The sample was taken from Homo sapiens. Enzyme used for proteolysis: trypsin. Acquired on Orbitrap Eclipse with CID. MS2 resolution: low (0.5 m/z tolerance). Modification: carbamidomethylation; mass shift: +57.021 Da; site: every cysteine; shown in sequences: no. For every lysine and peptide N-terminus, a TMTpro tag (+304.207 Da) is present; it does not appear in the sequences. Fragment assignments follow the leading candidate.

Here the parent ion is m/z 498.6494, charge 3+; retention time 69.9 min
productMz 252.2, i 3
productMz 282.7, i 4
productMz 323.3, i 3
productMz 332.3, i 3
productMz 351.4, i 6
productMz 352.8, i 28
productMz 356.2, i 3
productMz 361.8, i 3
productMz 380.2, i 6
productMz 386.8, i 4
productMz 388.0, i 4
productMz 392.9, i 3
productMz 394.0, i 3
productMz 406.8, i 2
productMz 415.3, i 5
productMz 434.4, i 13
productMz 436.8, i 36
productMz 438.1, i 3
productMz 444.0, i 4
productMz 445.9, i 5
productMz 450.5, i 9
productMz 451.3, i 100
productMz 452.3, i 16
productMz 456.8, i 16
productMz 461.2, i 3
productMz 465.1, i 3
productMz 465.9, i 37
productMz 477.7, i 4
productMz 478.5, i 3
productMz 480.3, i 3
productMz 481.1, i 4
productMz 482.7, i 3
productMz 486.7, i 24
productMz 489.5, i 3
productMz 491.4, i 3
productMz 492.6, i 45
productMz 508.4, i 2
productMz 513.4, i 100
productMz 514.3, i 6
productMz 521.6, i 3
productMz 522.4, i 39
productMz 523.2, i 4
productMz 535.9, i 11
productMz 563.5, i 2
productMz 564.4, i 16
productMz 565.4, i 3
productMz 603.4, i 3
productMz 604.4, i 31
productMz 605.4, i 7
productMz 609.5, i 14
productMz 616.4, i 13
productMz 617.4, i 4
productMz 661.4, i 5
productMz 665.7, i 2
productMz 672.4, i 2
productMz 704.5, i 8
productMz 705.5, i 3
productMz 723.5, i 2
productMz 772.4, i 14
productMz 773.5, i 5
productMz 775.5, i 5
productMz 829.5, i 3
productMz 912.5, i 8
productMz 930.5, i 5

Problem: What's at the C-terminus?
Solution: Residue: lysine (K).

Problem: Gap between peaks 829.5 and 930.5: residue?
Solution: For a gap of 101.0, the match is threonine (T), with residue mass 101.0.

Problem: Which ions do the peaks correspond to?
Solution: 451.3 y1 | 564.4 y2 | 361.8 y4++ | 445.9 y6++ | 604.4 b2 | 772.4 b4 | 829.5 b5 | 930.5 b6 | 465.9 b6++ | 522.4 b7++ | 352.8 y4-H2O++ | 436.8 y6-H2O++ | 912.5 b6-H2O | 456.8 b6-H2O++ | 513.4 b7-H2O++ | 492.6 p-H2O+++ | 452.3 y1 13C | 565.4 y2 13C | 605.4 b2 13C | 773.5 b4 13C

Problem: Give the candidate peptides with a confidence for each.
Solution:
1. WLPAGTLK | near certain, 99%

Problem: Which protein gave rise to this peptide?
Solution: Long-chain-fatty-acid--CoA ligase 6 (ACSL6, Q9UKU0), residues 544 to 551.

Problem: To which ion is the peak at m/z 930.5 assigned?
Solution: m/z 930.5 is identified as b6, representing the first 6 residues (WLPAGT), charge 1+.